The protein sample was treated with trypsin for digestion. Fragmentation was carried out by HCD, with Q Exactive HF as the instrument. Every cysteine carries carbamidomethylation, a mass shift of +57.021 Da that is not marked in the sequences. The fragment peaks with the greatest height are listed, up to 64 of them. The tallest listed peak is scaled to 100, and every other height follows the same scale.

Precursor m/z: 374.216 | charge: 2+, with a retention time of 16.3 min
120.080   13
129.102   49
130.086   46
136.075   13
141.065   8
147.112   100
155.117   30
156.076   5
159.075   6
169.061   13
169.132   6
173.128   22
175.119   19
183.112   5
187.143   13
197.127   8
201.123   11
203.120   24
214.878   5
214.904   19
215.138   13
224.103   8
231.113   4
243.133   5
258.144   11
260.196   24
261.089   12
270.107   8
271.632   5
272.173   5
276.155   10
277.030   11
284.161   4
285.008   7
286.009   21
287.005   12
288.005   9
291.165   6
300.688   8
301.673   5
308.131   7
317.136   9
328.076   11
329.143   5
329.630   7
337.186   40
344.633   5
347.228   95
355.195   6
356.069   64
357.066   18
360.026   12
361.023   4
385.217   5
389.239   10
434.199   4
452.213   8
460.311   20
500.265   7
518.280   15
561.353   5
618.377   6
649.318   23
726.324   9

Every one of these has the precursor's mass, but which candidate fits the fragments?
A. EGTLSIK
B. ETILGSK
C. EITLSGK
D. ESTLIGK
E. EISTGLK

Option: A; peptide: EGTLSIK.

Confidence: 0.99
Marked peaks: y1-H2O 129.10; y1-NH3 130.09; y1 147.11; a2 159.08; b2-H2O 169.06; y2 260.20; b3-H2O 270.11; y6-H2O++ 300.69; y3 347.23; y4 460.31; y5 561.35; y6 618.38